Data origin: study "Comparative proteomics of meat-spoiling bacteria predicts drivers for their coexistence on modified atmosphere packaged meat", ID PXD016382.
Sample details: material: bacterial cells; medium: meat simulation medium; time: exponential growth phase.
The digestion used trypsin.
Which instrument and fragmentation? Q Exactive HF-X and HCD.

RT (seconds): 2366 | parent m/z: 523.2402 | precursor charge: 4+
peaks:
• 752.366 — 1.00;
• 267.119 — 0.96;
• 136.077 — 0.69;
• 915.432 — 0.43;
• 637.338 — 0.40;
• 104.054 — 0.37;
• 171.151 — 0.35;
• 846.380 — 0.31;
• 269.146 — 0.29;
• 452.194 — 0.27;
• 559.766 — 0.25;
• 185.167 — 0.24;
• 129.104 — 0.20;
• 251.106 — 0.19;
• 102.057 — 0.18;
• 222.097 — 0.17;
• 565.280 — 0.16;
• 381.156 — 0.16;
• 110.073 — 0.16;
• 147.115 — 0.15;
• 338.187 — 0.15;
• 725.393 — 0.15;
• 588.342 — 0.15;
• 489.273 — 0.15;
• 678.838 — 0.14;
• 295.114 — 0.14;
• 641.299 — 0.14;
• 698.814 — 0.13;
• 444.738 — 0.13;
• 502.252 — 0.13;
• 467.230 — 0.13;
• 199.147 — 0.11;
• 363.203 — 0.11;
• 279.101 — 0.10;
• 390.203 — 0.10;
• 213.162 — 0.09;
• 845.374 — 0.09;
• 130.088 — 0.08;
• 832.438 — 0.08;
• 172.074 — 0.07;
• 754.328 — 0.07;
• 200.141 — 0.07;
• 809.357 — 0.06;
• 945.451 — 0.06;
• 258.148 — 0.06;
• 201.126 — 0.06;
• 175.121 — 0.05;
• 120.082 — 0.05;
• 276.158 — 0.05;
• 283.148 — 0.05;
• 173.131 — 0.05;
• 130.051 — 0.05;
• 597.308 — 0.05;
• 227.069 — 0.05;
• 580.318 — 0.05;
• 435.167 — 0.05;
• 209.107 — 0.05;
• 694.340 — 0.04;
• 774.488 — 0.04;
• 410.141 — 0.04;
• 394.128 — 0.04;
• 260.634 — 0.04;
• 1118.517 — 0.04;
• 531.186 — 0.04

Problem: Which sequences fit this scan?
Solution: DQHALEDYDDYHVVNEK
Reliability: 0.99

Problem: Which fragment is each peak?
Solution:
- 102.057: imm. E
- 110.073: imm. H
- 129.104: y1-H2O+
- 130.088: y1-NH3+
- 136.077: imm. Y
- 147.115: y1+
- 227.069: b2-NH3+
- 258.148: y2-H2O+
- 276.158: y2+
- 363.203: y6++
- 381.156: b3+
- 390.203: y3+
- 394.128: internal-DYD
- 435.167: b4-NH3+
- 444.738: y7++
- 452.194: b4+
- 489.273: y4+
- 502.252: y8++
- 531.186: internal-DDYH
- 559.766: y9++
- 565.280: b5+
- 588.342: y5+
- 641.299: y10++
- 698.814: y11++
- 754.328: y12-H2O++
- 809.357: b7+
- 1118.517: y9+

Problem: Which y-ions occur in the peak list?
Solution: y1, y2, y3, y4, y5, y6, y7, y8, y9, y10 and y11.

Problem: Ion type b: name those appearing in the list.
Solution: b3, b4, b5 and b7.